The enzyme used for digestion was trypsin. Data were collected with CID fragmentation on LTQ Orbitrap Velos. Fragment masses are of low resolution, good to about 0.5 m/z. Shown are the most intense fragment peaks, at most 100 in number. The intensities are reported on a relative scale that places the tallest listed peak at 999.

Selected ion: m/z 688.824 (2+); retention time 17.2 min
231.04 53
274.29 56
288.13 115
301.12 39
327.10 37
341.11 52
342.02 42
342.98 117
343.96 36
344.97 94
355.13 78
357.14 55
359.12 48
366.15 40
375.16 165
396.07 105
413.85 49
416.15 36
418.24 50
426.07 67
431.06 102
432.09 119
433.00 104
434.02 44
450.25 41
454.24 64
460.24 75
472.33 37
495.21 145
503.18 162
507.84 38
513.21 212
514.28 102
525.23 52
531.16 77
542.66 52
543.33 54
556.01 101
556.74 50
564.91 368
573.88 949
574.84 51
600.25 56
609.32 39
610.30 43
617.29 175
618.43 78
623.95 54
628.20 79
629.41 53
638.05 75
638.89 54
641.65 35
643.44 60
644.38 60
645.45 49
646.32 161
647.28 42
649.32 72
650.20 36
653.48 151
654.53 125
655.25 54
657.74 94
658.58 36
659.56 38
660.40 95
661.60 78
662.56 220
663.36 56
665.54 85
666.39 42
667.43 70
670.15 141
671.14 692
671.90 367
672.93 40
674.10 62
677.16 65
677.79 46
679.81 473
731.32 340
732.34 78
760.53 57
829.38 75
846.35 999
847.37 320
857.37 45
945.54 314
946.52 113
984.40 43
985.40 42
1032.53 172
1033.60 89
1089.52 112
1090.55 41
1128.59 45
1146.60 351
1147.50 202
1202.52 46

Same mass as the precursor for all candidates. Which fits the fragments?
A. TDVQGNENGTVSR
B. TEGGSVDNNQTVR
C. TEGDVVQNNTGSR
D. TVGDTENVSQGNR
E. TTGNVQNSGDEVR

B; TEGGSVDNNQTVR. Matched b and y ions stand at 3 for A, 21 for B, 7 for C, 4 for D and 5 for E.

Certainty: firm
Interpreted peaks: y2 at 274.29, y3 at 375.16, y4 at 503.18, y5 at 617.29, y6 at 731.32, y7 at 846.35, y8 at 945.54, y9 at 1032.53, y10 at 1089.52, y11 at 1146.60, y11++ at 573.88, b2 at 231.04, b3 at 288.13, b4 at 344.97, b5 at 432.09, b6 at 531.16, b7 at 646.32, b12 at 1202.52, y5-NH3 at 600.25, y7-NH3 at 829.38, y11-H2O at 1128.59, y11-H2O++ at 564.91, b4-H2O at 327.10, b6-H2O at 513.21, b7-H2O at 628.20, b9-NH3 at 857.37, b10-H2O at 984.40, prec-H2O++ at 679.81, y5 isotope at 618.43, b7 isotope at 647.28, y7 isotope at 847.37, y8 isotope at 946.52, y9 isotope at 1033.60, y10 isotope at 1090.55, y11 isotope at 1147.50